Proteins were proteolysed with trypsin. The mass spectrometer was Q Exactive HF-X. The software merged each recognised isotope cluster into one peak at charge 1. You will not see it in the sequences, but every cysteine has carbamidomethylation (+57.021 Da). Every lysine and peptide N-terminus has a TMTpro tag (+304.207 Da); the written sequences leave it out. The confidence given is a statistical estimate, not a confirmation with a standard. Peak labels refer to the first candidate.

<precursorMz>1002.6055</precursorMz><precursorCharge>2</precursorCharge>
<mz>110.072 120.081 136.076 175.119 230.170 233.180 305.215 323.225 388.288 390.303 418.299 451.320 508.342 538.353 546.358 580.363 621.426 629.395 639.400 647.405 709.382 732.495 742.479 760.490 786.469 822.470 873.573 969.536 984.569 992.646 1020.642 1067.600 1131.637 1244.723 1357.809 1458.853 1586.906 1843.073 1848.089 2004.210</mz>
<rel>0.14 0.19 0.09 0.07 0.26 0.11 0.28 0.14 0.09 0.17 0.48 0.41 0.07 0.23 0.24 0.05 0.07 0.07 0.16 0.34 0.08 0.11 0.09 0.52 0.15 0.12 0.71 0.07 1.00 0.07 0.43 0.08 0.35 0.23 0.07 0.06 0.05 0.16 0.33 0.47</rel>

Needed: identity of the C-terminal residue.
K (lysine).

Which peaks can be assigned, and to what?
120.081 is immonium F, 305.215 is intact tag, 390.303 is a1, 418.299 is b1, 451.320 is y1, 538.353 is y2, 546.358 is b2, 629.395 is b3-H2O, 639.400 is y3, 647.405 is b3, 732.495 is a4, 742.479 is b4-H2O, 760.490 is b4, 786.469 is y4, 873.573 is b5, 984.569 is y6, 992.646 is a6, 1020.642 is b6, 1131.637 is y7, 1244.723 is y8, 1357.809 is y9, 1458.853 is y10, 1586.906 is y11, 2004.210 is prec

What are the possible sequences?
{"IQTILFPTFTSK": 0.99}

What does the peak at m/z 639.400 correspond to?
The peak at m/z 639.400 comes from y3, that is, the last 3 residues (TSK), charge 1+.

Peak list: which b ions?
b1, b2, b3, b4, b5 and b6.